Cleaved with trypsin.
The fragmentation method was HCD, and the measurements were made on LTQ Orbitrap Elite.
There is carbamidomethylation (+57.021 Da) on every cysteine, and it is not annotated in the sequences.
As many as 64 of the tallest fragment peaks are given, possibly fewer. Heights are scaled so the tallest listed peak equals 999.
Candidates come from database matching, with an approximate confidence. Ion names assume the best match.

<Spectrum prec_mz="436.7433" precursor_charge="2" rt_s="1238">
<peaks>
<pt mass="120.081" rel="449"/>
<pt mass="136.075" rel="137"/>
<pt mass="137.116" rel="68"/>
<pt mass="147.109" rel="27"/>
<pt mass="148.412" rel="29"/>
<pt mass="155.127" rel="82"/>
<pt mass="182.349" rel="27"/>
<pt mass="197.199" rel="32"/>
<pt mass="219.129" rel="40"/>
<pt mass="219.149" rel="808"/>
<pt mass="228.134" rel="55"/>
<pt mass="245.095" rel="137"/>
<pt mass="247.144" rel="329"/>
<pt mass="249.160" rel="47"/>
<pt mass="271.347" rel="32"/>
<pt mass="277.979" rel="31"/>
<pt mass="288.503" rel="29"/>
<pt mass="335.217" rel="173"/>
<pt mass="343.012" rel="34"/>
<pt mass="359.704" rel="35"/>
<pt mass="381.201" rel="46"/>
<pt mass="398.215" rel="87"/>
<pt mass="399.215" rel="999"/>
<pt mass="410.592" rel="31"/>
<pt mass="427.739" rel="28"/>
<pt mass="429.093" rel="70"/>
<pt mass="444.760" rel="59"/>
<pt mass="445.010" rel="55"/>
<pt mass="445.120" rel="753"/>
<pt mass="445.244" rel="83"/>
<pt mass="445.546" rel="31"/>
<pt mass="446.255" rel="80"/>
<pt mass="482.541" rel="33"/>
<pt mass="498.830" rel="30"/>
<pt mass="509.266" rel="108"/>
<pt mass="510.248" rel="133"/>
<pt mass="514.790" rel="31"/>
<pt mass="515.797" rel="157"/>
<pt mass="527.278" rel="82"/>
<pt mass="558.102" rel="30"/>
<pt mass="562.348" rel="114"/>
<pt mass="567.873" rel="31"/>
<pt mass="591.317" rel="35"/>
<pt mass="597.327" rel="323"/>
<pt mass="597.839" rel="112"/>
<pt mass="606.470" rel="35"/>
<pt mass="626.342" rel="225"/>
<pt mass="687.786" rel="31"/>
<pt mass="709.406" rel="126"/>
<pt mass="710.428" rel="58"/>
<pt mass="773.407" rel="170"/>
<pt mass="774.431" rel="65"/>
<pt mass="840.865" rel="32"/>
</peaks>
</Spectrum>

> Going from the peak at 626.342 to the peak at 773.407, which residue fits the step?
Between the peaks lies a gap of 147.065, matching phenylalanine (F), for which the residue mass is 147.068.

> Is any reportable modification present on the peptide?
Yes, oxidation on M6 and a heavy SILAC label on K7.

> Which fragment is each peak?
120.08 → F immonium
137.12 → y1-H2O
155.13 → y1
219.15 → a2
228.13 → int(VQ)
245.10 → int(PM[Oxidation])
247.14 → b2
335.22 → y3-CH4SO
399.22 → y3
427.74 → prec-H2O²⁺
509.27 → y4-H2O
510.25 → y4-NH3
527.28 → y4
626.34 → y5
773.41 → y6

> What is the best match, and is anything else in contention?
1. VFVQPM[Oxidation]K[Label:13C(6)15N(2)]: 99%